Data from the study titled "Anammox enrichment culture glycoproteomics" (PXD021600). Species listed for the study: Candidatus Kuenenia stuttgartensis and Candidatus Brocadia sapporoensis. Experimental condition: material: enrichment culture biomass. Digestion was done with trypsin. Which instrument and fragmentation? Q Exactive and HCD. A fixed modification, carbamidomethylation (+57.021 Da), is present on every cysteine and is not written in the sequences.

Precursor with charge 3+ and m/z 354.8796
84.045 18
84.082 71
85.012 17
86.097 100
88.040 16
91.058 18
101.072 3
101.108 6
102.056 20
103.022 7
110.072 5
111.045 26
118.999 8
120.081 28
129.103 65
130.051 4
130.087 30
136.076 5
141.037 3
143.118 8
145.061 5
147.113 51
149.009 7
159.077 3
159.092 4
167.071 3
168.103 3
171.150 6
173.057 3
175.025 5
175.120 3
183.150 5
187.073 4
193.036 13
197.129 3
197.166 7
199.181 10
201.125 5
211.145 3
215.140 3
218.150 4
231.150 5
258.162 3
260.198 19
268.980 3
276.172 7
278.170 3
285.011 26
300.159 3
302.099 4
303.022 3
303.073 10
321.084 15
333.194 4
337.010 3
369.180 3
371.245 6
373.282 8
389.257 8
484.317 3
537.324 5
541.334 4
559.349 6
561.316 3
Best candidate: KFLN[Deamidated]GELIK [confident, 99%]
Mods: deamidation on N4; Monoisotopic mass: 1061.6121 Da; Precursor mass error: +4.6 ppm; Protein match: Nitrite oxidoreductase subunit A (narG, Q1PZD8); Protein positions: 1137-1145; Neutral mass: 1061.617 Da
Fragment matches: 147.113 -> y1 | 260.198 -> y2 | 373.282 -> y3 | 559.349 -> y5 | 276.172 -> b2 | 389.257 -> b3 | 129.103 -> y1-H2O | 130.087 -> y1-NH3 | 484.317 -> y4-H2O | 541.334 -> y5-H2O | 258.162 -> b2-H2O | 371.245 -> b3-H2O | 101.108 -> a1 | 300.159 -> int GEL | 302.099 -> int N[Deamidated]GE | 84.045 -> immonium E-H2O | 84.082 -> immonium K-NH3 | 86.097 -> immonium L/I | 102.056 -> immonium E | 120.081 -> immonium F